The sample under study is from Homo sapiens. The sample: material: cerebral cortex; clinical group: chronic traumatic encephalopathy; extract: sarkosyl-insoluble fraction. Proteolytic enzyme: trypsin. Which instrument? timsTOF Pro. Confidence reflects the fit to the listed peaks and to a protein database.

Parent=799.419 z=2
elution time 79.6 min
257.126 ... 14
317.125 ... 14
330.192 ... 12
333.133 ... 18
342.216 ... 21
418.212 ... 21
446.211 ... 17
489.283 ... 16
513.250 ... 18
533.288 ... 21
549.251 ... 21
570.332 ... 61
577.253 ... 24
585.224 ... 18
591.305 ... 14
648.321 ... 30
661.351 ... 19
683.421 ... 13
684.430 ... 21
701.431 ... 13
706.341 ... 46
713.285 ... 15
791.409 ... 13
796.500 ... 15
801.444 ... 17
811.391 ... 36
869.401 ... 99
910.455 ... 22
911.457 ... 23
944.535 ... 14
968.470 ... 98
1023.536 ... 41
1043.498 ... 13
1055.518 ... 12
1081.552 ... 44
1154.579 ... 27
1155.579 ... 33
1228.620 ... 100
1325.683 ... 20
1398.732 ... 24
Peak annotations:
y5	591.31
y6 +D	706.34
y7 +Y	869.40
y8 +V	968.47
y9 +L	1081.55
y10 +F	1228.62
y12 +GI	1398.73
b3 +AQG	257.13
Sequence: AQGIFLVYDISSER - high
Modified residues: none; Explained intensity: 39%; Backbone bonds with an ion: 8 of 13; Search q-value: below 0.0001; Protein match: Ras-related protein Rab-15 (RAB15, P59190)